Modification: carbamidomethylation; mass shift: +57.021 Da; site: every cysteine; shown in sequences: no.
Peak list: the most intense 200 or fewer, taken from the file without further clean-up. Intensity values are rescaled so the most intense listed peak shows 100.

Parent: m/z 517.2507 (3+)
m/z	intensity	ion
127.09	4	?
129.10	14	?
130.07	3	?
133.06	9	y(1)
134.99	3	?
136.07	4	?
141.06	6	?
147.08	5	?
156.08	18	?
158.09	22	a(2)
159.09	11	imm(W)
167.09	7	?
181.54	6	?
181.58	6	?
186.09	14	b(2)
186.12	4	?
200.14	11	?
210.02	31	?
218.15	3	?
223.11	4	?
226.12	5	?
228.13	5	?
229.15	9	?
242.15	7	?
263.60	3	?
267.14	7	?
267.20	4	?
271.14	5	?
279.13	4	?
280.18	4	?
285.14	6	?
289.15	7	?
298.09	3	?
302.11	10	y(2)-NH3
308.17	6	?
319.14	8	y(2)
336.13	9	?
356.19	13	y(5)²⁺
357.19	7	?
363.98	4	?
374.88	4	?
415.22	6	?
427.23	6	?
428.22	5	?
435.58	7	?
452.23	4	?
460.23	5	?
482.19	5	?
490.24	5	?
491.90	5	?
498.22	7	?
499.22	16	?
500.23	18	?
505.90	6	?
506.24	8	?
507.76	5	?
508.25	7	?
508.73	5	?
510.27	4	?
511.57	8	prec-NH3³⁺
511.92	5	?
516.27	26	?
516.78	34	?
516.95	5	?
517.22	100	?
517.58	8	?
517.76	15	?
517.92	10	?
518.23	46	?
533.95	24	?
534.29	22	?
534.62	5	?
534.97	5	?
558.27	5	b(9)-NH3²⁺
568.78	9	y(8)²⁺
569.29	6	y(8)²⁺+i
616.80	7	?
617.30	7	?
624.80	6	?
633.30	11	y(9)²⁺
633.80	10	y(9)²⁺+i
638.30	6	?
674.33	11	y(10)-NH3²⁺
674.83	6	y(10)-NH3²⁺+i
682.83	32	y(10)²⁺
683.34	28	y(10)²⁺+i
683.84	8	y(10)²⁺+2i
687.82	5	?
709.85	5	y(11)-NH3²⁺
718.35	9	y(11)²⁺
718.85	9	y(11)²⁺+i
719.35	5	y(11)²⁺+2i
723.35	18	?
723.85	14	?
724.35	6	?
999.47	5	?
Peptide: NAVEHCKRHVWN 99%
Molecular formula: C66H100N24O18S | Theoretical neutral mass: 1548.7368 Da | Mass error: -4.2 ppm | From protein: Prosaposin (PSAP, P07602) | Residues: 513-524 | Observed mass: 1548.730 Da | Order taken from the database: H5-K7, R8-V10

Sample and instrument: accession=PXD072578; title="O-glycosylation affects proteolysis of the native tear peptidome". Species of origin: Homo sapiens. Endogenous (native) tear fluid peptides were profiled to characterise circulating O-glycopeptides and how O-glycan proximity affects proteolytic cleavage. Tear fluid from two individual donors and one pooled sample was analysed label-free without enzymatic digestion. Tear proteins reduced (DTT) and alkylated (IAA), passed through 10 kDa filter; filtrate peptides desalted on Strata-X SPE; nanoLC on Ultimate3000 with Orbitrap Eclipse, HCD-product-dependent ETD/EThcD; Byonic search. Sample conditions: material: tear fluid; extract: endogenous peptides (10 kDa filtrate). Enzyme: none (no digestion step). Recorded with HCD fragmentation (instrument: Orbitrap Eclipse).